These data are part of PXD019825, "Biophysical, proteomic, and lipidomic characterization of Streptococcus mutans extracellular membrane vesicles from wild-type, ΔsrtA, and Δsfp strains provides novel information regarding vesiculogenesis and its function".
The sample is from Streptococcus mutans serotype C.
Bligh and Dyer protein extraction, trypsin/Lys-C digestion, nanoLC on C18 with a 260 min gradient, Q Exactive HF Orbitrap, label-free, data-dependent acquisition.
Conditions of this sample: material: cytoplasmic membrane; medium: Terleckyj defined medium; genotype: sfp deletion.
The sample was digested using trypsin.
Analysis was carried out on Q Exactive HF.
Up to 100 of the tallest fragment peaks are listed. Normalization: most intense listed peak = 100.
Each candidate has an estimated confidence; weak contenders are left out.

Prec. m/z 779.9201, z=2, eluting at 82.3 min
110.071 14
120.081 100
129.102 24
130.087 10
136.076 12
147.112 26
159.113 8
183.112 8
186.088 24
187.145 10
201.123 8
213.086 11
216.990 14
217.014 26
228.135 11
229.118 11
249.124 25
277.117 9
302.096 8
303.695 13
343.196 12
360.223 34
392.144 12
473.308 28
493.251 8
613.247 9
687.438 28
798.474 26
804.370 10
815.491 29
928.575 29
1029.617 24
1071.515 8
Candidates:
  LDDGETIQTIINVK | 0.99
Formula: C67H115N17O25 | Bond coverage: 8 of 13 | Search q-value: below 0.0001 | Protein: DNA gyrase subunit A (gyrA, A0A0D6A8N6) | Position in protein: 594-607 | Taxon: Streptococcus mutans | Order not shown by the fragments: L1-D2, D3-E5, T9-I10, N12-V13
Matched peaks:
mz,ion
129.10,y1-H2O
130.09,y1-NH3
147.11,y1
201.12,a2
228.14,int(IN)
229.12,b2
302.10,int(DGE)
343.20,y3-NH3
360.22,y3
473.31,y4
613.25,b6-H2O
687.44,y6
798.47,y7-NH3
815.49,y7
928.58,y8
1029.62,y9